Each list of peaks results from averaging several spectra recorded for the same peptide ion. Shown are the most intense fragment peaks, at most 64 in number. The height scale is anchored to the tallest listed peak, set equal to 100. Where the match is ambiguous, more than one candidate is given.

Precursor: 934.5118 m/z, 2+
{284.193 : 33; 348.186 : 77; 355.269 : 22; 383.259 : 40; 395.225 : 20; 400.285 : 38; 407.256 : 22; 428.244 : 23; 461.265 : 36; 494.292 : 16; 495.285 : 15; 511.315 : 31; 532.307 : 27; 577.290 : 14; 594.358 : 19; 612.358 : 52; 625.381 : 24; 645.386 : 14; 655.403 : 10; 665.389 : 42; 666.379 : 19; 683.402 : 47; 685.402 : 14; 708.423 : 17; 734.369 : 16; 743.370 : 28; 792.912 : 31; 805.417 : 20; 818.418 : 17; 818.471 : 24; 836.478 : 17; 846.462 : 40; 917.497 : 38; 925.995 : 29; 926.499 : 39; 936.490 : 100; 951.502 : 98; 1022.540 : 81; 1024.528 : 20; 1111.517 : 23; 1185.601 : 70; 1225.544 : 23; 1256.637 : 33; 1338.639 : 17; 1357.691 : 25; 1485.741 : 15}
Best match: LGIVQTAYAN(+0.98)GASTLFLK, confident, 99%
Chemical formula: C86H138N20O26; Backbone bonds with an ion: 10 of 17; Order not shown by the fragments: L1-I3, G11-A12, S13-L15, F16-K18
Assigned peaks: 284.193 -> b3; 355.269 -> a4; 383.259 -> b4; 407.256 -> y3; 494.292 -> b5-NH3; 511.315 -> b5; 594.358 -> b6-H2O; 612.358 -> b6; 655.403 -> a7; 665.389 -> b7-H2O; 666.379 -> b7-NH3; 683.402 -> b7; 708.423 -> y6; 734.369 -> y14-H2O^2; 743.370 -> y14^2; 792.912 -> y15^2; 818.471 -> y8-H2O; 836.478 -> y8; 846.462 -> b8; 917.497 -> b9; 925.995 -> parent-NH3^2; 926.499 -> parent-NH3^2 isotope; 951.502 -> y9; 1022.540 -> y10; 1185.601 -> y11; 1256.637 -> y12; 1357.691 -> y13; 1485.741 -> y14

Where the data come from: organism=Zea mays. The fragmentation method was CID.